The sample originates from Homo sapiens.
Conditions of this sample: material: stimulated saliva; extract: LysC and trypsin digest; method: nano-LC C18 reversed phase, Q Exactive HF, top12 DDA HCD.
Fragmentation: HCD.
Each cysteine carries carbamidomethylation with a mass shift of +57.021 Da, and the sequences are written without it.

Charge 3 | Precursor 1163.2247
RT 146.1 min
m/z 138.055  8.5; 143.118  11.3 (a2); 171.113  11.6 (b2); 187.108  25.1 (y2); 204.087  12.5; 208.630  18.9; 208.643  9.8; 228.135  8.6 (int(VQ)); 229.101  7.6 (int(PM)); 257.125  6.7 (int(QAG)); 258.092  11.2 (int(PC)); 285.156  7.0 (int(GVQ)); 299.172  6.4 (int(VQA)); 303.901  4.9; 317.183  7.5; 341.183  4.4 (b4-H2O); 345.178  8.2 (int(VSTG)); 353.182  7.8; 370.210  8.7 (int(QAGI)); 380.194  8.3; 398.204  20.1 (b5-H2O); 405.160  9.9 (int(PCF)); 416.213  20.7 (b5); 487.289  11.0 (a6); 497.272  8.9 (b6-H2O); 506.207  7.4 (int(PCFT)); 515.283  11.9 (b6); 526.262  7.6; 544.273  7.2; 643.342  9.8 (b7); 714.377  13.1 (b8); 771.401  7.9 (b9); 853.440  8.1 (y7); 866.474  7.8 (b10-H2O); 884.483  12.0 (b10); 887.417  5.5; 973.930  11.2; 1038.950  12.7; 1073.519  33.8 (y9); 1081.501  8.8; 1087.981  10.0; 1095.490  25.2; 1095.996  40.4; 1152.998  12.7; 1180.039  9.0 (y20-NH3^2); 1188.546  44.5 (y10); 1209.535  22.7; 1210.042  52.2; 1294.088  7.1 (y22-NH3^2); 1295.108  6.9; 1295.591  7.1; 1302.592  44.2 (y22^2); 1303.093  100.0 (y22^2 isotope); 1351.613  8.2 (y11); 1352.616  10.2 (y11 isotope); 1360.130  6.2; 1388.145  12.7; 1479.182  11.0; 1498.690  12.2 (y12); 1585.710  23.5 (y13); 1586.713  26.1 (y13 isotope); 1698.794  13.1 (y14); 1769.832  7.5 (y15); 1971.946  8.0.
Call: AVSTGVQAGIPMPCFTTALSFYDGYRHEMLPA
Conf.: secure, 99%
Formula: C156H235N39O46S3
Mass error: +3.2 ppm
Matched intensity: 64%
Cleavages seen: 16 of 31
Protein's organism: Homo sapiens
Neutral mass: 3486.652 Da